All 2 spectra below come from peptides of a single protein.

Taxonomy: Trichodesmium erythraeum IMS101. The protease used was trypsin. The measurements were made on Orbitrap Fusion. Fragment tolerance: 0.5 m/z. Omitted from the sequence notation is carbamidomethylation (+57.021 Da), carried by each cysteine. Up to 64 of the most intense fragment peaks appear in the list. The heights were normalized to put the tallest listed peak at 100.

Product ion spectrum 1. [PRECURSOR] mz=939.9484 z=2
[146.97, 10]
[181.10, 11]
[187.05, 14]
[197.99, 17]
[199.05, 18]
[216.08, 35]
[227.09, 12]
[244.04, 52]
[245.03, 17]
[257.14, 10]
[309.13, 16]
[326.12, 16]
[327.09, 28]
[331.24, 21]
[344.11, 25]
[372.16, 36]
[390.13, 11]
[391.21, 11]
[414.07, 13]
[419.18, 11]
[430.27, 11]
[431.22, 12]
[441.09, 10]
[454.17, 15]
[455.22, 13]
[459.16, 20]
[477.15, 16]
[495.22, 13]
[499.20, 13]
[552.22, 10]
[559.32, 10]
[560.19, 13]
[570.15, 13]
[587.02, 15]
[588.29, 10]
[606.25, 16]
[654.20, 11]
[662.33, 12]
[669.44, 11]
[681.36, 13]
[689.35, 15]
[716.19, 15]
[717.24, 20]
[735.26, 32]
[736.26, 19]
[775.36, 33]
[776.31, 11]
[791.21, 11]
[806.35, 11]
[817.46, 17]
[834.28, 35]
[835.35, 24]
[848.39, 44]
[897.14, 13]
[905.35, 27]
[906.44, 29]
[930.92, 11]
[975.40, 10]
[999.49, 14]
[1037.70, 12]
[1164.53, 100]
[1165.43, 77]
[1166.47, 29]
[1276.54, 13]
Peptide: GWQSQQPEYSEEVAIK (confident)
Ion assignments: y1 146.97, a2 216.08, b2 244.04, y3 331.24, a3 344.11, b3 372.16, y4 430.27, a4 431.22, b4-H2O 441.09, b4 459.16, y5 559.32, b5-NH3 570.15, y7 775.36, y7 iso1 776.31, precursor-H2O²⁺ 930.92, y10 1164.53, y10 iso1 1165.43

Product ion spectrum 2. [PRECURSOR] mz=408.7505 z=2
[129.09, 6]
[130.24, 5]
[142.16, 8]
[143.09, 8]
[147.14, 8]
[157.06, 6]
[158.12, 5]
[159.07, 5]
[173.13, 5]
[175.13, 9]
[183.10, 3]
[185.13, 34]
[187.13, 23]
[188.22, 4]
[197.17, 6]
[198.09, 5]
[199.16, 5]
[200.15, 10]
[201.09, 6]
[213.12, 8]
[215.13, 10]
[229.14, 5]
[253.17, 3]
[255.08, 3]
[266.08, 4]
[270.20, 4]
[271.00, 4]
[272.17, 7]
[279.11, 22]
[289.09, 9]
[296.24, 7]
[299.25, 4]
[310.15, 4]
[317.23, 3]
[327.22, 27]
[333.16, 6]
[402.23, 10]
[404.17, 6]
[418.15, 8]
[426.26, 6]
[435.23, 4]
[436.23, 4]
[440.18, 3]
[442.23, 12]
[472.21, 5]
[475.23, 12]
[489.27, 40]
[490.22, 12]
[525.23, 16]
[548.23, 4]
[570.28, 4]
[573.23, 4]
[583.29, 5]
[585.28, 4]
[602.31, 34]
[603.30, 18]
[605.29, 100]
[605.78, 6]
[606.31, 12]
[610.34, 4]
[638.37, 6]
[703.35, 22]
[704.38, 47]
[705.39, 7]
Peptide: ITISLGGR (confident)
Ion assignments: y1-H2O 157.06, y1 175.13, a2 187.13, b2-H2O 197.17, b2 215.13, y3-NH3 272.17, y3 289.09, b3-H2O 310.15, y4 402.23, y5-NH3 472.21, y5 489.27, y5 iso1 490.22, y6 602.31, y7 703.35

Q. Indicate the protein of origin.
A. ATP-dependent zinc metalloprotease FtsH (ftsH, Q10ZF7).

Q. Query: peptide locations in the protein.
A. ITISLGGR (520-527), GWQSQQPEYSEEVAIK (583-598).

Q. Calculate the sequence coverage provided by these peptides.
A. Residue count: 24 covered of 667 total (4%).